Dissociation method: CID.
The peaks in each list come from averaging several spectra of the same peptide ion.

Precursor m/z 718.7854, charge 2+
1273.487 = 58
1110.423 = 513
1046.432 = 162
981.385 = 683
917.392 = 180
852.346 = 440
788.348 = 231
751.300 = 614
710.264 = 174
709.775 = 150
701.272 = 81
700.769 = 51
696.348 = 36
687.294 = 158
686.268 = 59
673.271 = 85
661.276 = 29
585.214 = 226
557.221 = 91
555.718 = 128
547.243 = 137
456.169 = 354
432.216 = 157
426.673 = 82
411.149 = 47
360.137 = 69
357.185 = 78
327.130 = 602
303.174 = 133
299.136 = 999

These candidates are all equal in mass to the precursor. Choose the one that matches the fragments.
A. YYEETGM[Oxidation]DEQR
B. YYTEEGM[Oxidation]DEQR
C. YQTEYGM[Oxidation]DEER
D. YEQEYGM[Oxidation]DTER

It's A: YYEETGM[Oxidation]DEQR. Matches among the b and y ions: 14 for A, 10 for B, 1 for C and 1 for D.

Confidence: 0.99
Peak labels: 299.14 a2, 981.39 y8, 751.30 y6, 327.13 b2, 1110.42 y9, 852.35 y7, 456.17 b3, 788.35 y7-CH4SO, 585.21 b4, 917.39 y8-CH4SO, 710.26 p-NH3++, 1046.43 y9-CH4SO, 687.29 y6-CH4SO, 432.22 y3, 709.78 p-H2O++, 547.24 y4, 303.17 y2, 555.72 y9++, 557.22 a4, 426.67 y7++, 360.14 int(EET), 686.27 b5, 1273.49 y10